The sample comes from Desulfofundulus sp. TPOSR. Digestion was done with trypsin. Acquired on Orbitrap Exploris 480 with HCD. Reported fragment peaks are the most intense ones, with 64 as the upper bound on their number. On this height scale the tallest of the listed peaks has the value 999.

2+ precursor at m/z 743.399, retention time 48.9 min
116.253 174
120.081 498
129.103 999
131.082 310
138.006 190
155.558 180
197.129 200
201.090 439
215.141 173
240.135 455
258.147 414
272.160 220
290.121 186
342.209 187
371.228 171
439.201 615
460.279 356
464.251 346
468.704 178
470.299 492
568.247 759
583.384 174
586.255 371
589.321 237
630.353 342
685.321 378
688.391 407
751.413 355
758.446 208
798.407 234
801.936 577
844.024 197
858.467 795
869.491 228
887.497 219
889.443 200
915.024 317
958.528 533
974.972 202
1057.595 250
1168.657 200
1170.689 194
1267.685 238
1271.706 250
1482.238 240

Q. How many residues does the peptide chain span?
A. Residue count: 13.

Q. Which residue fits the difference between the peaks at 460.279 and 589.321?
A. The distance between the peaks is 129.042, which fits the residue mass of glutamate (E), 129.043.

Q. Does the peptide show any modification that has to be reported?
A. Yes, this peptide carries cyclisation to pyroglutamate on the N-terminus.

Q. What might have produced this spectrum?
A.
  [-17.0265]-QPFTEVIVEKIEA (prob. 99%)

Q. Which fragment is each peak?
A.
- 568.247: b5-H2O
- 439.201: b4-H2O
- 120.081: imm. F
- 470.299: internal IVEK
- 201.090: y2-H2O
- 688.391: y6
- 685.321: b6
- 586.255: b5
- 460.279: y4
- 630.353: y11-H2O++
- 589.321: y5
- 798.407: b7
- 371.228: internal EKI
Likely also present: SALQNAASIAAM[+15.9949]ILTTETLVAEKPEKEK/4 at m/z 744.16, with b3 272.160, y6 758.446, y8 958.528, y9 1057.595